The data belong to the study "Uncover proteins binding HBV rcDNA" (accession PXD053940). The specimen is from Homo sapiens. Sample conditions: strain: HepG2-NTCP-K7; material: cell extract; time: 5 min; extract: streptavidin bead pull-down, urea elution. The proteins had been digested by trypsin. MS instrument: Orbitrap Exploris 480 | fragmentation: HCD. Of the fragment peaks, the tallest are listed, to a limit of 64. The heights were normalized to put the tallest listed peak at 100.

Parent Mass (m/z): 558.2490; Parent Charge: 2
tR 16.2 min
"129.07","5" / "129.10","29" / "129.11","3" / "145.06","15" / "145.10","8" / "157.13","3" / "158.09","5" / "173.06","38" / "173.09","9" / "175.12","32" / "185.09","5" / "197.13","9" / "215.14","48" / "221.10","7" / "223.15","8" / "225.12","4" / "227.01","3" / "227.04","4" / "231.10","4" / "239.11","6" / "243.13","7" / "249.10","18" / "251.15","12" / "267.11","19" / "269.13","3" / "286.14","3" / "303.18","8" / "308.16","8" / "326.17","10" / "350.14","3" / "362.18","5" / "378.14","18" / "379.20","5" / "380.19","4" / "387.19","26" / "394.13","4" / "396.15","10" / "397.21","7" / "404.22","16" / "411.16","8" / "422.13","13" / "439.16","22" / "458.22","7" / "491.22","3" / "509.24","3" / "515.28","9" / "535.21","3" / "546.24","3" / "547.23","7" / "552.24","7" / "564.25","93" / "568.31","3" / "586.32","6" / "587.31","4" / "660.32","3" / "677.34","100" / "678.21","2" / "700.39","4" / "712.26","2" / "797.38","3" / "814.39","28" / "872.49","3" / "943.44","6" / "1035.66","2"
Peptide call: (carb)-EEHLC(cam)TQR
Estimated probability: 90%
Molecular formula: C43H70N16O17S
Calculated monoisotopic mass: 1114.4826 Da
Precursor mass error: +0.8 ppm
Intensity explained: 60%
Organism: Homo sapiens
Residues the ladder does not order: none
Peak assignments:
"129.07","5" = ? / "129.10","29" = ? / "129.11","3" = R immonium / "145.06","15" = a1 / "145.10","8" = ? / "157.13","3" = ? / "158.09","5" = y1-NH3 / "173.06","38" = b1 / "173.09","9" = ? / "175.12","32" = y1 / "185.09","5" = ? / "197.13","9" = ? / "215.14","48" = ? / "221.10","7" = ? / "223.15","8" = int HL-CO / "225.12","4" = ? / "227.01","3" = ? / "227.04","4" = ? / "231.10","4" = ? / "239.11","6" = int EH-CO / "243.13","7" = ? / "249.10","18" = int EH-H2O / "251.15","12" = int HL / "267.11","19" = int EH / "269.13","3" = ? / "286.14","3" = ? / "303.18","8" = y2 / "308.16","8" = ? / "326.17","10" = ? / "350.14","3" = ? / "362.18","5" = int EHL-H2O / "378.14","18" = ? / "379.20","5" = ? / "380.19","4" = int EHL / "387.19","26" = ? / "394.13","4" = ? / "396.15","10" = ? / "397.21","7" = ? / "404.22","16" = y3 / "411.16","8" = a3 / "422.13","13" = ? / "439.16","22" = b3 / "458.22","7" = ? / "491.22","3" = ? / "509.24","3" = ? / "515.28","9" = ? / "535.21","3" = ? / "546.24","3" = y4-H2O / "547.23","7" = y4-NH3 / "552.24","7" = b4 / "564.25","93" = y4 / "568.31","3" = ? / "586.32","6" = ? / "587.31","4" = ? / "660.32","3" = ? / "677.34","100" = y5 / "678.21","2" = ? / "700.39","4" = ? / "712.26","2" = b5 / "797.38","3" = ? / "814.39","28" = y6 / "872.49","3" = ? / "943.44","6" = y7 / "1035.66","2" = ?